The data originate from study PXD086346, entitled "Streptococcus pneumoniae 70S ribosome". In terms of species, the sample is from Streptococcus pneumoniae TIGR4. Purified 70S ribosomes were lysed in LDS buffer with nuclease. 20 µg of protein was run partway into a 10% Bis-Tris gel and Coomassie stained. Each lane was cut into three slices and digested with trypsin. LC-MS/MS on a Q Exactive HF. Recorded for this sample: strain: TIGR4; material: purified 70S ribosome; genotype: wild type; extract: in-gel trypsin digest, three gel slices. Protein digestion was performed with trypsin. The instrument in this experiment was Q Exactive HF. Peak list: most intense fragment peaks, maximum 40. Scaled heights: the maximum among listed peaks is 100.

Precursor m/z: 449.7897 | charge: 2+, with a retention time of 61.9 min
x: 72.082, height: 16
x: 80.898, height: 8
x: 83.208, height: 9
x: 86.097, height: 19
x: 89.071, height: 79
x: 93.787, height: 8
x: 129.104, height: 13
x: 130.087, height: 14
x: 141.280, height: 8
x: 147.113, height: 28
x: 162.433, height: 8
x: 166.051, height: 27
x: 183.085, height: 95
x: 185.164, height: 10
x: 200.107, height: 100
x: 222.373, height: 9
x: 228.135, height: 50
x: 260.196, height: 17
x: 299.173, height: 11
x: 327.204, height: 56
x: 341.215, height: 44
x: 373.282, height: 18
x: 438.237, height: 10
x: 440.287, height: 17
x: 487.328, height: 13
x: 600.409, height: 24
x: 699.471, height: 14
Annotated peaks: 147.113 [y1], 260.196 [y2], 373.282 [y3], 487.328 [y4], 600.409 [y5], 699.471 [y6], 200.107 [b2], 299.173 [b3], 129.104 [y1-H2O], 130.087 [y1-NH3], 327.204 [VLN internal], 440.287 [VLNL internal], 72.082 [V immonium], 86.097 [L/I immonium]
Ranking:
- AQVLNLLK (prob. 99%)
Mods: none | Precursor error: +0.1 ppm | Bonds covered: 6 of 7 | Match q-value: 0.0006 | Protein match: Oligopeptide transport ATP-binding protein AmiF (amiF, P18766) | Protein's organism: Streptococcus pneumoniae